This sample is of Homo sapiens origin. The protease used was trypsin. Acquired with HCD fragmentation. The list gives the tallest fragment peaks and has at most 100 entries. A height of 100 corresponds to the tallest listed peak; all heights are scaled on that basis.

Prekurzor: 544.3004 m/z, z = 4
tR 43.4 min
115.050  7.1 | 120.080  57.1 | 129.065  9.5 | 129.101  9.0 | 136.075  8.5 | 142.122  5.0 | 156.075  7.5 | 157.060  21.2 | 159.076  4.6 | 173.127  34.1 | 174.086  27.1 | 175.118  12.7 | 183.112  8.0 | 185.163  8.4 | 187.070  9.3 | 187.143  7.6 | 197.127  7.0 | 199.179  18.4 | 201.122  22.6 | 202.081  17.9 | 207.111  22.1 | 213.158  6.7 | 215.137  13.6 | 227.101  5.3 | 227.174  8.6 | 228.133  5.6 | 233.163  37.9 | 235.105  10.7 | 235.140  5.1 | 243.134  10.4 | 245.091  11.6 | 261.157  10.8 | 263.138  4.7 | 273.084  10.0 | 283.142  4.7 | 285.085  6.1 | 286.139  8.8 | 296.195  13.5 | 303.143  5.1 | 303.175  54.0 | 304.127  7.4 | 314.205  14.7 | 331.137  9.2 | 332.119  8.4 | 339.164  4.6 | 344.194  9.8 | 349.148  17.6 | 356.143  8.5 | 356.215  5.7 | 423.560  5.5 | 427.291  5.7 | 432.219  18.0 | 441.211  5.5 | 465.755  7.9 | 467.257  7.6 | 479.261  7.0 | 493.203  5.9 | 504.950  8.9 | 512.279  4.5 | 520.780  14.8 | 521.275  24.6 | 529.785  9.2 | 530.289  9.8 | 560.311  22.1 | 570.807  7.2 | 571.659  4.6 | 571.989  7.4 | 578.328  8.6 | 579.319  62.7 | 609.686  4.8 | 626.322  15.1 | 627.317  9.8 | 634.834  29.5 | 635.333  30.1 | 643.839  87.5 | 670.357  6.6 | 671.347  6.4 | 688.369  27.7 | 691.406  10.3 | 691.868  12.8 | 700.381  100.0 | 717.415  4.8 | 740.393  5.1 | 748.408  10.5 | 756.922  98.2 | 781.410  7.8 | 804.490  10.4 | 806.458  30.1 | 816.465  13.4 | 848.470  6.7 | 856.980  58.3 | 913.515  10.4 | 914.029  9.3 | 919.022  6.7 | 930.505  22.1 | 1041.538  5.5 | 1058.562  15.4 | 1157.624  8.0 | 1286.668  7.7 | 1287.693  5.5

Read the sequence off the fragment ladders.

Precursor m/z 544.3004, charge 4+, neutral mass 2173.172 Da.

y series, read from the C-terminus, beginning at water plus a proton (19.018):
y1 175.118: +156.100 = R
y2 303.175: +128.057 = Q
y3 432.219: +129.044 = E
y4 560.311: +128.092 = K
y5 688.369: +128.058 = Q
y6 816.465: +128.096 = K
y7 930.505: +114.040 = N
y8 1058.562: +128.057 = Q
y9 1157.624: +99.062 = V
y10 1286.668: +129.044 = E
Whole peptide (MH+) minus the last y ion: 887.51 = a gap (residues unknown)

b series (read from the N-terminus; start 1.007, a proton):
b2 202.081: +201.074 = a gap, perhaps N + S
b3 349.148: +147.067 = F

The complement of y 1286.668 lies 539.37 from b 349.148: a gap (residues unknown)

Combined: [gap 201.074]F[gap 539.37]EVQNKQKEQR. These steps give only the mass of each gap.

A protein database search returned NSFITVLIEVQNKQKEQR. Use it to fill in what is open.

201.074: NS, 201.075 by calculation
539.37: ITVLI, 539.368 by calculation
Whole peptide: calculated 2173.186 Da, measured 2173.172.

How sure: 99%
Peaks accounted for: {"y11²⁺": 700.38, "y12²⁺": 756.92, "y10²⁺": 643.84, "y9²⁺": 579.32, "y14²⁺": 856.98, "imm. F": 120.08, "y2": 303.18, "internal-FI-CO": 233.16, "internal-TV-CO": 173.13, "y10-H2O²⁺ isotope": 635.33, "y13²⁺": 806.46, "y10-H2O²⁺": 634.83, "y5": 688.37, "a2": 174.09, "y8-NH3²⁺": 521.28, "internal-TV": 201.12, "y7": 930.51, "y4": 560.31, "internal-SF-CO": 207.11, "internal-LI-CO": 199.18, "y3": 432.22, "b2": 202.08, "b3": 349.15, "y8": 1058.56, "y8-H2O²⁺": 520.78, "internal-ITV": 314.21, "internal-IT": 215.14, "internal-ITV-H2O": 296.20, "y6": 816.47, "y11-NH3²⁺": 691.87, "y1": 175.12, "internal-FI": 261.16, "internal-SF": 235.11, "y12-NH3²⁺": 748.41, "internal-IE": 243.13, "y15²⁺": 913.52, "y8²⁺ isotope": 530.29, "b3-H2O": 331.14, "y8²⁺": 529.79, "y12³⁺": 504.95, "internal-LI": 227.17, "internal-VL-CO": 185.16, "b3-NH3": 332.12, "y9": 1157.62, "internal-TV-H2O": 183.11, "y7²⁺": 465.76, "y10": 1286.67, "y11³⁺": 467.26, "internal-IT-CO": 187.14, "y14³⁺ isotope": 571.99, "y9-NH3²⁺": 570.81, "internal-IT-H2O": 197.13, "internal-VL": 213.16, "y14-NH3²⁺": 848.47, "y5-H2O": 670.36, "y5-NH3": 671.35, "internal-ITVL": 427.29, "internal-LIE": 356.22, "internal-VQ": 228.13, "y8-NH3": 1041.54, "y14³⁺": 571.66}